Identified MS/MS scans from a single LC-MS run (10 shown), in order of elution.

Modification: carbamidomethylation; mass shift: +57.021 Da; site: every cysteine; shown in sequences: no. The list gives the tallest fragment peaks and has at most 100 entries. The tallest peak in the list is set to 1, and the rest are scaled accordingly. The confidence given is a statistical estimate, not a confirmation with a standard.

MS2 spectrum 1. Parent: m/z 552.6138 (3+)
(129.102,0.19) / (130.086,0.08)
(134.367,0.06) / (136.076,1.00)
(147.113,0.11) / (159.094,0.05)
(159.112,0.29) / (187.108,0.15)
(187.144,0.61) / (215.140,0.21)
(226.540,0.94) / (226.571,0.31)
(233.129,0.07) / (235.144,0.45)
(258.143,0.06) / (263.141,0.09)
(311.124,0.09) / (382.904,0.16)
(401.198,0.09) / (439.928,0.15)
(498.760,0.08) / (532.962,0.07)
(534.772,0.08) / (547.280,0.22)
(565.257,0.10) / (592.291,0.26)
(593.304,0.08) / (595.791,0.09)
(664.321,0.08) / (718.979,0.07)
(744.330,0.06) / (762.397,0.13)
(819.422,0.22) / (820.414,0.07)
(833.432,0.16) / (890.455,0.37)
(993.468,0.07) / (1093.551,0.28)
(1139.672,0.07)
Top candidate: VYSVNPYAEKTEQK
Assignment confidence: good
Molecular formula: C74H114N18O25 | Intensity explained: 38% | Bonds covered: 6 of 13 | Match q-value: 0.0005
Fragment assignments:
136.076	imm(Y)
235.144	a2
1093.551	y9
547.280	y9 2+
129.102	y1-H2O
833.432	y7
762.397	y6
147.113	y1
595.791	y10-NH3 2+
263.141	b2
498.760	y8 2+
130.086	y1-NH3
258.143	y2-NH3

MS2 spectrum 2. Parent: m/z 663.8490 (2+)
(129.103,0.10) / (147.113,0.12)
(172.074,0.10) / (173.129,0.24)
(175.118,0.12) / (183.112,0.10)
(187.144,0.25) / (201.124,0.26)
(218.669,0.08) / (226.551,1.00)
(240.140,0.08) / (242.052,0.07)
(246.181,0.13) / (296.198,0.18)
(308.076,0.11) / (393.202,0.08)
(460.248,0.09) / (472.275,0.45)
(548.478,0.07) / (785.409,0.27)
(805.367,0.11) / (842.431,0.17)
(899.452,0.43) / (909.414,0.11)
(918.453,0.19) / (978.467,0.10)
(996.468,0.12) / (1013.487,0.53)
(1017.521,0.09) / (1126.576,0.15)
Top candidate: VTINGGPSEPEVK
Assignment confidence: firm
Molecular formula: C57H95N15O21 | Intensity explained: 58% | Bonds covered: 8 of 12 | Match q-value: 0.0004
Fragment assignments:
1013.487	y10
472.275	y4
899.452	y9
785.409	y7
201.124	b2
173.129	a2
296.198	b3-H2O
842.431	y8
1126.576	y11
246.181	y2
147.113	y1
996.468	y10-NH3
172.074	int NG
183.112	b2-H2O
129.103	y1-H2O
393.202	y7 2+

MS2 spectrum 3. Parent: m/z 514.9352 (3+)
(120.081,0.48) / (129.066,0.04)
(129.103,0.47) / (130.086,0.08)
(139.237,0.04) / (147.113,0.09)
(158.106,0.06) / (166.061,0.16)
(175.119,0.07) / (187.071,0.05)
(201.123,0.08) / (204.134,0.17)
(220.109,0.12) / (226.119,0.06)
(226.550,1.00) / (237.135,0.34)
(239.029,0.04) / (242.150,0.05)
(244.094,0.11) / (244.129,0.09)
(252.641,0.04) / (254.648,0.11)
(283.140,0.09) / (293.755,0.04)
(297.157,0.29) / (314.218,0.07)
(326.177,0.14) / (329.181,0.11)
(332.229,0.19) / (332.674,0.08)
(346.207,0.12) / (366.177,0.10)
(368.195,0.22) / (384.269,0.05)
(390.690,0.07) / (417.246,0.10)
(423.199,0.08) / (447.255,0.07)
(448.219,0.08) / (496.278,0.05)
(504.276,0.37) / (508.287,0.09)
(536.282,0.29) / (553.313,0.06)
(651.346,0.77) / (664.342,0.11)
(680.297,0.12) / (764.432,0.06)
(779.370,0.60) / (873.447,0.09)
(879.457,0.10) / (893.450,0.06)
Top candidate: VHEGLQDIFGDKGK
Assignment confidence: firm
Molecular formula: C68H107N19O22 | Intensity explained: 62% | Bonds covered: 12 of 13 | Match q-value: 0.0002
Fragment assignments:
651.346	y6
779.370	b7
120.081	imm(F)
129.103	y1-H2O
504.276	y5
237.135	b2
536.282	b5
332.229	y3
204.134	y2
326.177	y6 2+
664.342	b6
244.094	int QD
879.457	y8
366.177	b3
508.287	a5
244.129	y5-NH3 2+
147.113	y1
423.199	b4
448.219	int FGDK
332.674	b6 2+
130.086	y1-NH3
447.255	y4
314.218	y3-H2O
158.106	y3-NH3 2+
764.432	y7
187.071	int EG
242.150	int LQ
252.641	y5 2+

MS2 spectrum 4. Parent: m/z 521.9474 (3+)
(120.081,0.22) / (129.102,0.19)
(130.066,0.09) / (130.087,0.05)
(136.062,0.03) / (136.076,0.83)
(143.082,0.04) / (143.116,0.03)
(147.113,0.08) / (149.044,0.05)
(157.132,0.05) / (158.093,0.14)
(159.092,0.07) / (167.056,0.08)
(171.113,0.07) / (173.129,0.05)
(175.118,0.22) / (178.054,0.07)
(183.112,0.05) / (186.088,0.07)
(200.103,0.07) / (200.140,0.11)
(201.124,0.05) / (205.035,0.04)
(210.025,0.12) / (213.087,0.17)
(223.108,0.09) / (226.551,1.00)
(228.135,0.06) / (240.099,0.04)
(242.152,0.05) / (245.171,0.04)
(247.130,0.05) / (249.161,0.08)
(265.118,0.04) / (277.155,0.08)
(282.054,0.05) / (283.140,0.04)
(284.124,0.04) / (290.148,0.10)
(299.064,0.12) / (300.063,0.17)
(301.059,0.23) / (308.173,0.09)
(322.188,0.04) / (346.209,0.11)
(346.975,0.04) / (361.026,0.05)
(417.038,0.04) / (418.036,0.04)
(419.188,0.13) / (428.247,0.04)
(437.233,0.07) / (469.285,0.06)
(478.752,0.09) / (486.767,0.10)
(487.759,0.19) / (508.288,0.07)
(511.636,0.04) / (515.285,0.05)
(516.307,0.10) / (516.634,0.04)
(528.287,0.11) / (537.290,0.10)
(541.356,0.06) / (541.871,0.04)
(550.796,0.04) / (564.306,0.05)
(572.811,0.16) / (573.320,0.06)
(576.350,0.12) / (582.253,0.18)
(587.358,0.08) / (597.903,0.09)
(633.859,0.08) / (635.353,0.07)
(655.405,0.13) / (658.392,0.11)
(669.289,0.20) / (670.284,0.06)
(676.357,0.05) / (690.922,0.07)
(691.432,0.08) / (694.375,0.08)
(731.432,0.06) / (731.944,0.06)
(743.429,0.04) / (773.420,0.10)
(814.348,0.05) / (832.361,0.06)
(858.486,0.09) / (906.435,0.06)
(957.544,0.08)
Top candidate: VAHLSWPDAAAVAQK
Assignment confidence: good
Molecular formula: C71H110N20O20 | Intensity explained: 15% | Bonds covered: 10 of 14 | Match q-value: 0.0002
Fragment assignments:
129.102	y1-H2O
346.209	y3
658.392	y7
773.420	y8
516.307	y5
308.173	b3
147.113	y1
587.358	y6
694.375	b6
159.092	imm(W)
508.288	b5
171.113	b2
906.435	b8
676.357	b6-H2O
130.087	y1-NH3
428.247	y4-NH3
143.116	a2

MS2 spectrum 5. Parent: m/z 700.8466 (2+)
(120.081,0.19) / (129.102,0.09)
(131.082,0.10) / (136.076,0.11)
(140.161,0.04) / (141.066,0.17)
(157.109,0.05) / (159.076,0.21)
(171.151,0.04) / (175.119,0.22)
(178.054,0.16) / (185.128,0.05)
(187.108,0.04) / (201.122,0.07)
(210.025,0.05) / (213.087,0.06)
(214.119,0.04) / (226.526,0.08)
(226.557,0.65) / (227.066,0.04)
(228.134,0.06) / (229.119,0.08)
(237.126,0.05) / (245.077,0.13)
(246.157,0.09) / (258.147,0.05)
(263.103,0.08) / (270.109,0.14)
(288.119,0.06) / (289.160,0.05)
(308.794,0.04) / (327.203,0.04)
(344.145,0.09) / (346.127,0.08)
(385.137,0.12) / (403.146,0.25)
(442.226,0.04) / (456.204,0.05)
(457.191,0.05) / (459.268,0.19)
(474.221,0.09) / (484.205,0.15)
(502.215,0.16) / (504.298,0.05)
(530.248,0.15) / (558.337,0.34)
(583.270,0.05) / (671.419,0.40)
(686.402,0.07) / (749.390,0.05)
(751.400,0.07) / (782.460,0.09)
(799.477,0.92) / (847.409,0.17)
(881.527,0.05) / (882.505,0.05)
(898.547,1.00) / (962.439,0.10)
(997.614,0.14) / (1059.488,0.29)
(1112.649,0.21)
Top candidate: IDIPDGCVLENR
Assignment confidence: good
Molecular formula: C58H97N17O21S | Intensity explained: 13% | Bonds covered: 6 of 11 | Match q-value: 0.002
Fragment assignments:
1059.488	y9
175.119	y1
847.409	y7
530.248	y9 2+
962.439	y8
229.119	b2
201.122	a2
289.160	y2
157.109	y1-H2O

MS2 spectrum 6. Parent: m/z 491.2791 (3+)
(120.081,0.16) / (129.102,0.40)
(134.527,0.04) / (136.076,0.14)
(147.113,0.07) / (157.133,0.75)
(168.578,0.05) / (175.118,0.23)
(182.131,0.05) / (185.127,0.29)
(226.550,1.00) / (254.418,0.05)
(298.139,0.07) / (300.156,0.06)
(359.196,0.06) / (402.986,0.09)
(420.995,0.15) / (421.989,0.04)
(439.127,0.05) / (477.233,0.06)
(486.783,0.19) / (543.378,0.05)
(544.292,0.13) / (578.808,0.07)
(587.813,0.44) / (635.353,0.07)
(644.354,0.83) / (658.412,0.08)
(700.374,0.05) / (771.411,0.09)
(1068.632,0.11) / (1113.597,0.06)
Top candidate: AILSDAIALTRGDR
Assignment confidence: good
Molecular formula: C62H110N20O21 | Intensity explained: 53% | Bonds covered: 5 of 13 | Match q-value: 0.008
Fragment assignments:
644.354	y12 2+
157.133	a2
587.813	y11 2+
185.127	b2
175.118	y1
486.783	y9 2+
544.292	y10 2+
771.411	y7-NH3
578.808	y11-H2O 2+
635.353	y12-H2O 2+
300.156	int DAI
700.374	y6-NH3

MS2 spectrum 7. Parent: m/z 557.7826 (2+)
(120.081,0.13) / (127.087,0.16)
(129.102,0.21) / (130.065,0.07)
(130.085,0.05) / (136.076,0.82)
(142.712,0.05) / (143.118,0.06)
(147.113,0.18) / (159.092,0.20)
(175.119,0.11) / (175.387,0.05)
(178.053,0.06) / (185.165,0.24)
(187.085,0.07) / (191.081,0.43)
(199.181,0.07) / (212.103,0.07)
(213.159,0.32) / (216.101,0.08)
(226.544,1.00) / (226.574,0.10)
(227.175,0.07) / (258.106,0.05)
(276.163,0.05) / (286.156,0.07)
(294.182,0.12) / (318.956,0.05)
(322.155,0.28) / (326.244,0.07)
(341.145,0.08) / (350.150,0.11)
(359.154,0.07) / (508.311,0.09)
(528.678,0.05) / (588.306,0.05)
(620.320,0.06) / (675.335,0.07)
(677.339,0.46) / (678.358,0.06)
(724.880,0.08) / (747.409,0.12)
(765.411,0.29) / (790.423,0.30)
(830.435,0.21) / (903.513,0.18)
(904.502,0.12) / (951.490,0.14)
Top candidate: YWEQTIFK
Assignment confidence: firm
Molecular formula: C55H75N11O14 | Intensity explained: 37% | Bonds covered: 5 of 7 | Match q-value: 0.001
Fragment assignments:
136.076	imm(Y)
765.411	y6
322.155	a2
129.102	y1-H2O
159.092	imm(W)
147.113	y1
951.490	y7
120.081	imm(F)
747.409	y6-H2O
294.182	y2
350.150	b2
508.311	y4
341.145	int EQT-H2O
359.154	int EQT
130.085	y1-NH3

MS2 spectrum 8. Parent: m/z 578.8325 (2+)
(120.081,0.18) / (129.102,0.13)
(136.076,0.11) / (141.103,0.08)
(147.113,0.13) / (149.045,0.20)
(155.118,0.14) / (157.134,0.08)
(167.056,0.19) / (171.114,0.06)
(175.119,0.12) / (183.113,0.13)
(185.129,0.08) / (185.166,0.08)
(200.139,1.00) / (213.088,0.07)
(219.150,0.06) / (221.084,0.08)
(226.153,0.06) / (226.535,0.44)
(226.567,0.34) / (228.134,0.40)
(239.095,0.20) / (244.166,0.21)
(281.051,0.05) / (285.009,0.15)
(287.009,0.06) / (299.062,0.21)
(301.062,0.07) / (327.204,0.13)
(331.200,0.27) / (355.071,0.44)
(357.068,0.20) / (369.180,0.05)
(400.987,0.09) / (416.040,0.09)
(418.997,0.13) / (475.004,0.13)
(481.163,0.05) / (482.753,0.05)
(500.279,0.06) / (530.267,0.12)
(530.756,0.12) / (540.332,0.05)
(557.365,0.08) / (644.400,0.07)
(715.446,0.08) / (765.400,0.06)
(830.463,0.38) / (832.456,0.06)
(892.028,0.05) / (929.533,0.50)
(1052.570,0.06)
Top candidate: NLVDASLLSPK
Assignment confidence: firm
Molecular formula: C51H89N13O17 | Intensity explained: 39% | Bonds covered: 7 of 10 | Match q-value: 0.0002
Fragment assignments:
200.139	a2
929.533	y9
228.134	b2
830.463	y8
331.200	y3
244.166	y2
129.102	y1-H2O
327.204	b3
147.113	y1
557.365	y5
644.400	y6

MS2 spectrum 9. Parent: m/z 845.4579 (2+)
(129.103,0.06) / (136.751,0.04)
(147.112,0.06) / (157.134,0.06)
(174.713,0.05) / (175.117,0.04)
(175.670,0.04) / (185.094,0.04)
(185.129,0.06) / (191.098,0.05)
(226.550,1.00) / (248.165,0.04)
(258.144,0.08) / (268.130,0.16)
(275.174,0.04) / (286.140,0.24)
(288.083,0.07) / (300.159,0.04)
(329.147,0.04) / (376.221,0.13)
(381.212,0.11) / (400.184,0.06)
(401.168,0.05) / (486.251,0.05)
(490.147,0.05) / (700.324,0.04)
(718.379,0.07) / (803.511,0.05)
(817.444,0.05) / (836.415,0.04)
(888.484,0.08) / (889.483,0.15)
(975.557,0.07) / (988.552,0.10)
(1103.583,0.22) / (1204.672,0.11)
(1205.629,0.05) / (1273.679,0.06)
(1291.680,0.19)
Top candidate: [Acetyl]-AATISTGATELRDITK
Assignment confidence: good
Molecular formula: C71H124N20O27 | Intensity explained: 33% | Bonds covered: 7 of 15 | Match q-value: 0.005
Fragment assignments:
286.140	b3
1291.680	y12
268.130	b3-H2O
1204.672	y11
381.212	b4-H2O
258.144	a3
975.557	y8
129.103	y1-H2O
147.112	y1
1273.679	y12-H2O
486.251	b5
248.165	y2
185.094	b2
Looks chimeric with: LADDGLDVAVNDITQK [z=2] - b2 185.129, y2 275.174, b3 300.159, y3 376.221, b7 700.324, y6 718.379, y7 817.444, y8 888.484

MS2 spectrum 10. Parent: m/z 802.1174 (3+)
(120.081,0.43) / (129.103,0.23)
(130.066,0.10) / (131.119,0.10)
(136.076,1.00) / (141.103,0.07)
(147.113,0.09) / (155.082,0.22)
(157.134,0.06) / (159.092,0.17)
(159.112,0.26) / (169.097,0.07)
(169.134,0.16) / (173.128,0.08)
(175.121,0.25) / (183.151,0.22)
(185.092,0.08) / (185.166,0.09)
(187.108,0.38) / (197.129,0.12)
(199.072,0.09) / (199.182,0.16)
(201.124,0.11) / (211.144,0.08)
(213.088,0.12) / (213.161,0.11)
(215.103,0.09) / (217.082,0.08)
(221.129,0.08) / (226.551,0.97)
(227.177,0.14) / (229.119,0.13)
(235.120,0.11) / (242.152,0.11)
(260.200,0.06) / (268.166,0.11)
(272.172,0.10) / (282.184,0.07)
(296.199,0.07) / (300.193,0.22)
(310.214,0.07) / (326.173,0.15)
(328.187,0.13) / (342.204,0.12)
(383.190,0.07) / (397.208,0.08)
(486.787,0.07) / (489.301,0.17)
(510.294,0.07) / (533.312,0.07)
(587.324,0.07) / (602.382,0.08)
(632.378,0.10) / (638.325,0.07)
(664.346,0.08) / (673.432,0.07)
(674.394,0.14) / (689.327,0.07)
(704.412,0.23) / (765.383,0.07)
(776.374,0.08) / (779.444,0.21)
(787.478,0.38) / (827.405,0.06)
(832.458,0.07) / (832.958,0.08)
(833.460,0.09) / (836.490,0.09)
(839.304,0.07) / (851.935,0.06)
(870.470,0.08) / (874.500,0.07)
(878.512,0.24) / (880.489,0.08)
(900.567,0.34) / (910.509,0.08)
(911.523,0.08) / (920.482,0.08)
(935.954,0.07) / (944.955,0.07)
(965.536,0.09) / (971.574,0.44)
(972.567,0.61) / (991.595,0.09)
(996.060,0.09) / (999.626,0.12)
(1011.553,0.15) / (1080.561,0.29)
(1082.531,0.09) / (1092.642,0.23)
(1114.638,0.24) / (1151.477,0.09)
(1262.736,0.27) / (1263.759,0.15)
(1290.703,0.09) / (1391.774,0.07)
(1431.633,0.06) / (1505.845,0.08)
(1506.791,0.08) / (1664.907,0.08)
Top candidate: KGFEVLLLVDPIDEYAITQLK
Assignment confidence: firm
Molecular formula: C113H182N24O33 | Intensity explained: 29% | Bonds covered: 13 of 20 | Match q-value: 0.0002
Fragment assignments:
136.076	imm(Y)
120.081	imm(F)
787.478	b7
900.567	b8
1080.561	y9
1114.638	b10
129.103	y1-H2O
489.301	y4
326.173	int DPI
674.394	b6
328.187	int LVD
342.204	int EVL
999.626	b9
836.490	y7
147.113	y1
1290.703	y11
965.536	y8
602.382	y5
169.097	b2-NH3
673.432	y6
260.200	y2

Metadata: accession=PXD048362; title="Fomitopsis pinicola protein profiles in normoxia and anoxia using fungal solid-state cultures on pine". Species: Fomitopsis pinicola. Enzyme used for proteolysis: trypsin. The mass spectrometer was Orbitrap Exploris 480.